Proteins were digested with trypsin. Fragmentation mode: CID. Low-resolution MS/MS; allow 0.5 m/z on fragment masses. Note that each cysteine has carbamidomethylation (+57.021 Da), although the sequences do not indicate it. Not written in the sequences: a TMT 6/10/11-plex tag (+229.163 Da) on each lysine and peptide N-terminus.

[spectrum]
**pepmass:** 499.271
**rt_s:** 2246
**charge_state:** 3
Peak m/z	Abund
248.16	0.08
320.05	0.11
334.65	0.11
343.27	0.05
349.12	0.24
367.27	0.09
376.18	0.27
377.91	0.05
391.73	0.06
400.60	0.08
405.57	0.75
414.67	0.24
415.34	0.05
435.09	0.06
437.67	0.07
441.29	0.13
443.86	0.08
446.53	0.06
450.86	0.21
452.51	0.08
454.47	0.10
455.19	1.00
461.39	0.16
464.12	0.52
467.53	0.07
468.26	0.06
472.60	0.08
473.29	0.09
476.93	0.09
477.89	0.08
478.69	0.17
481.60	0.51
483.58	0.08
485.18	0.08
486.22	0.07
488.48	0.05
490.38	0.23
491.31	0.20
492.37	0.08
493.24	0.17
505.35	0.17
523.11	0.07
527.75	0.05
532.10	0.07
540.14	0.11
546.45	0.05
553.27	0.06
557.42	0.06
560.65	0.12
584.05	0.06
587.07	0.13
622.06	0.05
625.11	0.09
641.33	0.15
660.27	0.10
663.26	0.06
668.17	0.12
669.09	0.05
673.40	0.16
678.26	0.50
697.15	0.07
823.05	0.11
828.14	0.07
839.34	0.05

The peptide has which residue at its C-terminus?
Lysine, i.e. K.

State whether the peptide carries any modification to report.
No, there is none to report.

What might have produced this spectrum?
NPVQCYEK
Chance of being right: 99%

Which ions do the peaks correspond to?
334.65: b4^2 or y3^2 | 376.18: y1 | 405.57: b5-18^2 or y4-18^2 | 414.67: y4^2 or b5^2 | 441.29: b2 | 478.69: y5^2 | 493.24: precursor-18^3 | 505.35: y2 | 540.14: b3 | 560.65: b7^2 | 668.17: y3 or b4

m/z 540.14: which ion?
m/z 540.14 = b3; the first 3 residues (NPV), charge 1+.

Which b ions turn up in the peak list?
b2, b3 and b7.

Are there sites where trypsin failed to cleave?
None.

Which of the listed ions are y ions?
y1, y2 and y5.